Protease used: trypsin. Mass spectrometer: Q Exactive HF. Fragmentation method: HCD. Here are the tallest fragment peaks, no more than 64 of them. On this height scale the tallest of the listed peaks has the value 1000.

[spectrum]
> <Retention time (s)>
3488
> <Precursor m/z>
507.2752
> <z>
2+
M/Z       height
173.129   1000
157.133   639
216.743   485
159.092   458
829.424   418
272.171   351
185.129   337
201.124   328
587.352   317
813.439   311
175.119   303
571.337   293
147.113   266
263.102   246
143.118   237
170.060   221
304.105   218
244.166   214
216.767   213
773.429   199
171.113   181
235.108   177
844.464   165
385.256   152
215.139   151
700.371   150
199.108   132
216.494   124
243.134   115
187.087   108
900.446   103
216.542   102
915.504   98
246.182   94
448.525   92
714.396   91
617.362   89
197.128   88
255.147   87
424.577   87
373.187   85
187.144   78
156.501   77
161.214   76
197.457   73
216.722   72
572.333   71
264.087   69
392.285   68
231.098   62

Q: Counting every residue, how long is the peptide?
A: 8 residues in total.

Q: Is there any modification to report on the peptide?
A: No, none to report.

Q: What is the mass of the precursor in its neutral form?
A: 1012.536 Da, calculated as (m/z − 1.00728) × 2.

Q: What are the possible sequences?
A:
1. ALEEWLPR [confident]

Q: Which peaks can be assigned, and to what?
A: 175.119 -> y1; 272.171 -> y2; 385.256 -> y3; 571.337 -> y4; 700.371 -> y5; 829.424 -> y6; 185.129 -> b2; 255.147 -> y2-NH3; 157.133 -> a2; 159.092 -> W immonium

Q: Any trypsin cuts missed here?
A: None present.

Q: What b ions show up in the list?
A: b2.